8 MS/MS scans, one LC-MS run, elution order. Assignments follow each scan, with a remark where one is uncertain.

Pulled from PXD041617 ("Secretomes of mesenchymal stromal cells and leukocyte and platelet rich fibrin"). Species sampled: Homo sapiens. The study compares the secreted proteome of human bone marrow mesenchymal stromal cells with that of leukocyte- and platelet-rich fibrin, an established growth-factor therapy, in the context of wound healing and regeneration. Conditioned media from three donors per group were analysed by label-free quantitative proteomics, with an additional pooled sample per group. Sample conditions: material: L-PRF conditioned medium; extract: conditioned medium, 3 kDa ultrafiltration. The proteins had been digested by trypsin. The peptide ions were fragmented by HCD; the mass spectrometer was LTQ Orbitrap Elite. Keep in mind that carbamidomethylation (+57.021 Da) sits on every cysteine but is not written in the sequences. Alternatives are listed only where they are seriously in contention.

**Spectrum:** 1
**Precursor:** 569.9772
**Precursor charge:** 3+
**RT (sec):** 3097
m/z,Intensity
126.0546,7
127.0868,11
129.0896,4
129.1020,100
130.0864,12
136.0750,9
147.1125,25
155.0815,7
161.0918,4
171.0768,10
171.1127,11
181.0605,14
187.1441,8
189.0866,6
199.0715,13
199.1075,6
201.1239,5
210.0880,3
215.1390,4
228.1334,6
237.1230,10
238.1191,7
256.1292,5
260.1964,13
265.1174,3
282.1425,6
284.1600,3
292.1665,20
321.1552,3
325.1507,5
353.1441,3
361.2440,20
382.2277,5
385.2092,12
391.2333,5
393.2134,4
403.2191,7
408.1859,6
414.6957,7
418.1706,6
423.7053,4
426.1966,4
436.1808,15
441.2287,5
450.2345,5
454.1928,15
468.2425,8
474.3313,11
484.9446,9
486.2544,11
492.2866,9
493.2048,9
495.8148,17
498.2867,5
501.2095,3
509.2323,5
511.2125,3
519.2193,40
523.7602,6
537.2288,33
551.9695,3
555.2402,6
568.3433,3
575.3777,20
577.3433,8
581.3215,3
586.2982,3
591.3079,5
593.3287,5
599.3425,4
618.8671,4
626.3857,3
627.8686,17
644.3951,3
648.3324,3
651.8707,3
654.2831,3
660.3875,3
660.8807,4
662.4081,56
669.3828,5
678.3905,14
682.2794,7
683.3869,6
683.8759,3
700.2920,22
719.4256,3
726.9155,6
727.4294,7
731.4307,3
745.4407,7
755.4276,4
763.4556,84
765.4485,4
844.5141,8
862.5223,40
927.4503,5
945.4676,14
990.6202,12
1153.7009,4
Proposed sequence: (-18.01)-ESGPTTYKVTSTLTIK
Reliability: 75%
Neutral mass: 1706.910 Da
Peak assignments:
internal GP-CO	127.0868
y1-H2O	129.1020
y1-NH3	130.0864
Y immonium	136.0750
y1	147.1125
internal GP	155.0815
internal TS-CO	161.0918
a2	171.0768
internal PT-CO	171.1127
b2-H2O	181.0605
internal TL-CO	187.1441
internal TS	189.0866
b2	199.0715
internal PT	199.1075
internal VT	201.1239
internal TL	215.1390
internal TY-CO	237.1230
internal GPT-H2O	238.1191
internal GPT	256.1292
y2	260.1964
internal TY	265.1174
internal YK	292.1665
a4	325.1507
b4	353.1441
y3	361.2440
y7^2	382.2277
internal YKV	391.2333
internal TYK	393.2134
internal TSTL	403.2191
b8-H2O^2	414.6957
b8^2	423.7053
a5	426.1966
b5-H2O	436.1808
b5	454.1928
y4	474.3313
y13^3	484.9446
y9^2	495.8148
b10^2	523.7602
b6-H2O	537.2288
b6	555.2402
y10-H2O^2	568.3433
y5	575.3777
y10^2	577.3433
y11-H2O^2	618.8671
y11^2	627.8686
y6-H2O	644.3951
y6	662.4081
y12-H2O^2	669.3828
y12^2	678.3905
b7-H2O	700.2920
y13^2	726.9155
y7-H2O	745.4407
y14^2	755.4276
y7	763.4556
y8-H2O	844.5141
y8	862.5223
b9-H2O	927.4503
b9	945.4676
y9	990.6202

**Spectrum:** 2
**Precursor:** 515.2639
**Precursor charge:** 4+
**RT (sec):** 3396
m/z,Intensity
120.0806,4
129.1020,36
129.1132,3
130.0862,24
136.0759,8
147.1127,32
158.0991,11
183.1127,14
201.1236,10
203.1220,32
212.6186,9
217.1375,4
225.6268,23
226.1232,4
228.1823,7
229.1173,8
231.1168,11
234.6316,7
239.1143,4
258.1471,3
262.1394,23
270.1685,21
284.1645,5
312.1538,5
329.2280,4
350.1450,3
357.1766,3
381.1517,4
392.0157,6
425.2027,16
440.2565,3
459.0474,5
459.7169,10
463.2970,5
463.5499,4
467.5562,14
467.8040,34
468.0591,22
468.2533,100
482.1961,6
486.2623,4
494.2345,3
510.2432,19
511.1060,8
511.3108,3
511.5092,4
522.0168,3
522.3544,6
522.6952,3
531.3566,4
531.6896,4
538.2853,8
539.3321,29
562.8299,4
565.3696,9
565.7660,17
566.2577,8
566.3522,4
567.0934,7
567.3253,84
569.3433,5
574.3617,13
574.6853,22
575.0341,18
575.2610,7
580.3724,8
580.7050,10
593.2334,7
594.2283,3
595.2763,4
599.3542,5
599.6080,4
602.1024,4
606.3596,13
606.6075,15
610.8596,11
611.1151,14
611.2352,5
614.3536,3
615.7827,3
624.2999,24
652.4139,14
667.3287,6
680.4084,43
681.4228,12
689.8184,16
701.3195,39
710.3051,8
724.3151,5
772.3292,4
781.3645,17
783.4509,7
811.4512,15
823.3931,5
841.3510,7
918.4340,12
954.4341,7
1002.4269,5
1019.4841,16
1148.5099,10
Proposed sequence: EVT(-18.01)RVLMVETHNEIYDK
Reliability: 75%
Neutral mass: 2057.026 Da
Peak assignments:
y1-H2O	129.1020
R immonium	129.1132
y1-NH3	130.0862
Y immonium	136.0759
y1	147.1127
internal VT(-18.01)	183.1127
a2	201.1236
internal MV-CO	203.1220
b4-H2O^2	225.6268
b2	229.1173
internal MV	231.1168
b4^2	234.6316
internal TH	239.1143
y2	262.1394
b5^2	284.1645
b3	312.1538
internal NEI	357.1766
internal HNE	381.1517
y3	425.2027
y7^2	459.7169
b4	468.2533
internal ETHN	482.1961
internal HNEI	494.2345
y8^2	510.2432
y4	538.2853
a5	539.3321
y9-H2O^2	565.7660
y9-NH3^2	566.2577
b5	567.3253
y10-NH3^2	615.7827
y10^2	624.2999
a6	652.4139
y5	667.3287
b6	680.4084
y11^2	689.8184
y6	781.3645
a7	783.4509
b7	811.4512
y7	918.4340
y8	1019.4841
y9	1148.5099

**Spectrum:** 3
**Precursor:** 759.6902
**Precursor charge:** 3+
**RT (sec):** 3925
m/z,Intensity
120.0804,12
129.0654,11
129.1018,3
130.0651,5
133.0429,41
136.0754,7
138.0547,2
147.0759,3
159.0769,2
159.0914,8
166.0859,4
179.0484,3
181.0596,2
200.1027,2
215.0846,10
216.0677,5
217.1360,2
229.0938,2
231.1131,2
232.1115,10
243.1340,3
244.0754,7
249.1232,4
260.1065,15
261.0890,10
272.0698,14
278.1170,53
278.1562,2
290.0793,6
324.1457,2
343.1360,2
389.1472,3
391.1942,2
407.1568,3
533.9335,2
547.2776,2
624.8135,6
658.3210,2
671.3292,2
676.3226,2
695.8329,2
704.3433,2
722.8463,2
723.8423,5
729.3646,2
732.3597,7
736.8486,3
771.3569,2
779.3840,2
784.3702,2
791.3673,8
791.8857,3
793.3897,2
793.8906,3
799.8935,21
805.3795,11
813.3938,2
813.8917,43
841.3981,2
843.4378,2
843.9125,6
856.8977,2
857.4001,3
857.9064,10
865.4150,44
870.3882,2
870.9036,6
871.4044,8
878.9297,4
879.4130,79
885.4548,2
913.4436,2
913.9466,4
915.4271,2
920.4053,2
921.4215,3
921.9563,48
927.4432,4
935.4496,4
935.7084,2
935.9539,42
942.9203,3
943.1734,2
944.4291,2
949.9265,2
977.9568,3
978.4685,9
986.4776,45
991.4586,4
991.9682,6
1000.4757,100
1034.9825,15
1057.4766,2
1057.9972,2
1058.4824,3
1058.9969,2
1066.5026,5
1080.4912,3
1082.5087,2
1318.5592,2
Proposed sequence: IGDTWRRPHETGGYMLECV
Reliability: 99%
Modifications: only the fixed ones; Calculated mass: 2276.0467 Da; Explained intensity: 53%; Bond coverage: 8 of 18; Protein match: Fibronectin (FN1, P02751); Neutral mass: 2276.049 Da; Stretches of unproven order: I1-R6, R7-E10, T11-G13
Peak assignments:
C(cam) immonium	133.0429
Y immonium	136.0754
internal TG	159.0769
W immonium	159.0914
internal LE	243.1340
y2-H2O	260.1065
internal EC-H2O	272.0698
y2	278.1170
internal EC	290.0793
y3-H2O	389.1472
y3	407.1568
b10^2	624.8135
b13-NH3^2	723.8423
b6	729.3646
b13^2	732.3597
b14-NH3^2	805.3795
b14^2	813.8917
b15-NH3^2	870.9036
b15-NH3^2 isotope	871.4044
b15^2	879.4130
b16-NH3^2	927.4432
b16^2	935.9539
b17-NH3^2	991.9682
b17^2	1000.4757
b18^2	1080.4912

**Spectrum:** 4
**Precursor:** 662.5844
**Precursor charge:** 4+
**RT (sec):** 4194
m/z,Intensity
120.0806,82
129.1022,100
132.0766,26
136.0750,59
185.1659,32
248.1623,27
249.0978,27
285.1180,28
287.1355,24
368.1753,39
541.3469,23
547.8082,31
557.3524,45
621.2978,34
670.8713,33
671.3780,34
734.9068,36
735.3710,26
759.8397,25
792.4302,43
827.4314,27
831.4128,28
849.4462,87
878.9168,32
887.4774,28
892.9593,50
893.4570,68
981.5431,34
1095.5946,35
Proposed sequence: KYNSQNQSNN(+0.98)QFVLYRITEATK
Reliability: 70%
Other possibilities: KYNSQNQSN(+0.98)NQFVLYRITEATK (5%); KYNSQNQSNNQ(+0.98)FVLYRITEATK (5%)
The fragments leave the site open.
Protein match: Kininogen-1 (KNG1, P01042); Neutral mass: 2646.308 Da
Peak assignments, taking the likeliest candidate:
F immonium	120.0806
y1-H2O	129.1022
Y immonium	136.0750
y2	248.1623
b6^2	368.1753
y9^2	547.8082
b5	621.2978
y11^2	670.8713
y11^2 isotope	671.3780
y12^2	734.9068
y13^2	792.4302
y14^2	849.4462
y15^2	892.9593
y15^2 isotope	893.4570
y8	981.5431

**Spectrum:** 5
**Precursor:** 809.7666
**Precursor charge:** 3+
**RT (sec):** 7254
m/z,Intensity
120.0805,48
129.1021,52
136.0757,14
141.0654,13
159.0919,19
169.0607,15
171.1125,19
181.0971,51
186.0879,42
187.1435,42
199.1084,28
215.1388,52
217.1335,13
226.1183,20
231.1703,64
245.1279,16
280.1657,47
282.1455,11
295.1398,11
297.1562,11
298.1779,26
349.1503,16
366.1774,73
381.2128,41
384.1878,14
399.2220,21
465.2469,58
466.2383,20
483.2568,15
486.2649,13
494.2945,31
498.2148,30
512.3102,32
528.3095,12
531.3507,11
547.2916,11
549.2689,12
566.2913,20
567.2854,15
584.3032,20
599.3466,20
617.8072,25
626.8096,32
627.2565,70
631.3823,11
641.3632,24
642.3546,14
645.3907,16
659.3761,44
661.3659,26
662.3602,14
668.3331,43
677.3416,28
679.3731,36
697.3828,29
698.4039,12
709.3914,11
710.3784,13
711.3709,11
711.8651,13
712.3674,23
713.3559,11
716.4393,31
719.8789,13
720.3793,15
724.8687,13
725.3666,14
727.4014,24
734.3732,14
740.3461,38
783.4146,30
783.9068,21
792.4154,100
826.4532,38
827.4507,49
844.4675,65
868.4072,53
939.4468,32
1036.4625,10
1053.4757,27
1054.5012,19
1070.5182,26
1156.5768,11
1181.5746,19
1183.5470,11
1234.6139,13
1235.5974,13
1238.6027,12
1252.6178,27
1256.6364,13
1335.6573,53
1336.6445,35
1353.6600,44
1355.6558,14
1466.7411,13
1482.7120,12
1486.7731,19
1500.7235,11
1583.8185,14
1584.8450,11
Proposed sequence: ANPTVTLFPPSSEELQANKATLV
Reliability: 99%
Modifications: none; Calculated mass: 2426.2693 Da; Explained intensity: 40%; Bond coverage: 12 of 22; Neutral mass: 2426.278 Da; Stretches of unproven order: A1-N2, P3-T4, P10-L15, K19-T21, L22-V23
Peak assignments:
F immonium	120.0805
b2-NH3	169.0607
b2	186.0879
y2	231.1703
internal PTV-H2O	280.1657
internal PPS	282.1455
internal PTV	298.1779
b4-H2O	366.1774
b4	384.1878
internal PTVT	399.2220
b5-H2O	465.2469
b5-NH3	466.2383
b5	483.2568
internal PTVTL	512.3102
y5	531.3507
b6-H2O	566.2913
b6-NH3	567.2854
b6	584.3032
y6	645.3907
internal PTVTLF	659.3761
b7-H2O	679.3731
b7	697.3828
y7	716.4393
y15-H2O^2	783.4146
y15-NH3^2	783.9068
y15^2	792.4154
b8-H2O	826.4532
y8-NH3	827.4507
b8	844.4675
y14	1486.7731
b15	1583.8185

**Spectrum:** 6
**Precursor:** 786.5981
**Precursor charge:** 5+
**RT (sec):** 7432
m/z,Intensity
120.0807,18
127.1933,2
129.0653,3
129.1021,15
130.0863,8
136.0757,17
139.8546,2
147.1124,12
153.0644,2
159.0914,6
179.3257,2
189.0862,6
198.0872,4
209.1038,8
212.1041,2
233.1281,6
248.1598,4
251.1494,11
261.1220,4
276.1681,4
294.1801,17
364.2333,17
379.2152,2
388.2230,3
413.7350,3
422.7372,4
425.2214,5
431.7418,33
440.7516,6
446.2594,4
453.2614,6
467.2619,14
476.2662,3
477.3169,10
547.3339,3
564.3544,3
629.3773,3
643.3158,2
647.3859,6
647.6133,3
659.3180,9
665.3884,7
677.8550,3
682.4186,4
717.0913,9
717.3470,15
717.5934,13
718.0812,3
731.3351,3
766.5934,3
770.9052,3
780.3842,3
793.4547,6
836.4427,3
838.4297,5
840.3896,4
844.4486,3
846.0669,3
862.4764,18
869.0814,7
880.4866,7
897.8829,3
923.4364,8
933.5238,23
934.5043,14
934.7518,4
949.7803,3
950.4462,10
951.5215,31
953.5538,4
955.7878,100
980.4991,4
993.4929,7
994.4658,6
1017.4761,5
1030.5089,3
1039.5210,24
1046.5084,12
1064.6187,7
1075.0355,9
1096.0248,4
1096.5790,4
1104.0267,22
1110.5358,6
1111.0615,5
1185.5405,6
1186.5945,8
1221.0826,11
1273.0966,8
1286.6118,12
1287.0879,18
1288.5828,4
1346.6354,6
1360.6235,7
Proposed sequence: IHLISTQSAIPYALRVELEDW(+31.99)NGRTSTADYAMFK
Reliability: 80%
Neutral mass: 3927.954 Da
Peak assignments:
F immonium	120.0807
y1-H2O	129.1021
y1-NH3	130.0863
Y immonium	136.0757
y1	147.1124
W immonium	159.0914
internal ST	189.0862
internal PY-CO	233.1281
b2	251.1494
internal PY	261.1220
y2-H2O	276.1681
y2	294.1801
b3	364.2333
b7-H2O^2	388.2230
y3	425.2214
b8-H2O^2	431.7418
b8^2	440.7516
b9-H2O^2	467.2619
b9^2	476.2662
b4	477.3169
b5	564.3544
b6-H2O	647.3859
y5	659.3180
b6	665.3884
y13^2	731.3351
b7	793.4547
b8-H2O	862.4764
y22^3	869.0814
b8	880.4866
y15^2	897.8829
y23^3	923.4364
b9-H2O	933.5238
b9-NH3	934.5043
b9	951.5215
y24^3	955.7878
b10	1064.6187

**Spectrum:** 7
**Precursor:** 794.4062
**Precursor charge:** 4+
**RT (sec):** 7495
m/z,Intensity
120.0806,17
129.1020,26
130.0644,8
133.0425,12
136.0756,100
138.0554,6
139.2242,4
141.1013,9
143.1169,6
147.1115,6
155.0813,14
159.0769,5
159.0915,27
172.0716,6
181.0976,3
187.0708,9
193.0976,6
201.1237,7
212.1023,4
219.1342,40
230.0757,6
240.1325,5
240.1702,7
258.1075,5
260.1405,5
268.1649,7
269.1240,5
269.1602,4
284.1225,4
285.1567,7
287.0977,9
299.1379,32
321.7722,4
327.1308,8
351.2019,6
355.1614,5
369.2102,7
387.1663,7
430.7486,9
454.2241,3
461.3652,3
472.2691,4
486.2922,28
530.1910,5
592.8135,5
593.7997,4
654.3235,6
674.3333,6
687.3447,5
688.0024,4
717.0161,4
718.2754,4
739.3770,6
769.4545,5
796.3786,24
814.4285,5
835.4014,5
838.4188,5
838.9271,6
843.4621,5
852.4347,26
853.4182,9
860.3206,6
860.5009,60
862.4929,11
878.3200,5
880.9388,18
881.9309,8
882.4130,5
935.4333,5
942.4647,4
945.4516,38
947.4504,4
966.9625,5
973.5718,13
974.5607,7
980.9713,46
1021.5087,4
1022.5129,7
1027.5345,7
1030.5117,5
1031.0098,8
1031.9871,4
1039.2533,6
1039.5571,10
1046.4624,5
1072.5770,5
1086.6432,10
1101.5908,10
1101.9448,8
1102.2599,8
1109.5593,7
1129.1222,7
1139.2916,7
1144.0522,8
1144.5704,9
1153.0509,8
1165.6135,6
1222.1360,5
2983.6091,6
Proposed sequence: GRILTVEDHYYEGGIGEAVSSAVVGEPGITV
Reliability: 90%
Modifications: none; Calculated mass: 3173.5881 Da; Explained intensity: 37%; Bond coverage: 11 of 30; Protein match: Transketolase (TKT, P29401); Neutral mass: 3173.596 Da; Stretches of unproven order: G1-E7, D8-Y10, E12-I15, S20-A22, V23-E26, P27-I29, T30-V31
Peak assignments:
Y immonium	136.0756
y2-H2O	201.1237
y2	219.1342
internal GEA	258.1075
internal PGI	268.1649
internal GEP	284.1225
internal GGIG	285.1567
y5	486.2922
b10^2	592.8135
b18^3	654.3235
b11^2	674.3333
b19^3	687.3447
b7	769.4545
b15^2	852.4347
b16^2	880.9388
b17^2	945.4516
b18^2	980.9713
b19-H2O^2	1021.5087
b19^2	1030.5117
b19^2 isotope	1031.0098
b22-H2O^2	1144.0522
b22^2	1153.0509

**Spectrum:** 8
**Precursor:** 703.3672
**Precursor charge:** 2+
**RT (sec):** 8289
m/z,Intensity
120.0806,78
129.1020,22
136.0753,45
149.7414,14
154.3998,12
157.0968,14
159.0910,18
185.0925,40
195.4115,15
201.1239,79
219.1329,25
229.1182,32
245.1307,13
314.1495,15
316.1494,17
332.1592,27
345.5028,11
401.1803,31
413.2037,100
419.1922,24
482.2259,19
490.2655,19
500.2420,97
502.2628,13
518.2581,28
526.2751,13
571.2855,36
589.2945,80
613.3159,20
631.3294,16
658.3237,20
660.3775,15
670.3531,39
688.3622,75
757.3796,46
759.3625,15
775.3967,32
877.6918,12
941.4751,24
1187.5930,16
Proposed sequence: SPFSVAVSPSLDLS
Reliability: 99%
Modifications: none; Calculated mass: 1404.7137 Da; Explained intensity: 81%; Bond coverage: 8 of 13; Protein match: Filamin-A (FLNA, P21333); Neutral mass: 1404.720 Da; Stretches of unproven order: S1-P2, P9-D12, L13-S14
Peak assignments:
F immonium	120.0806
a2	157.0968
b2	185.0925
y2-H2O	201.1239
y2	219.1329
internal LD	229.1182
b3-H2O	314.1495
y3-H2O	316.1494
b3	332.1592
b4-H2O	401.1803
internal PSLD	413.2037
b4	419.1922
a5	490.2655
b5-H2O	500.2420
internal PFSVA	502.2628
b5	518.2581
b6-H2O	571.2855
b6	589.2945
y6-H2O	613.3159
y6	631.3294
b7-H2O	670.3531
b7	688.3622
b8-H2O	757.3796
b8	775.3967
b10-H2O	941.4751
b12	1187.5930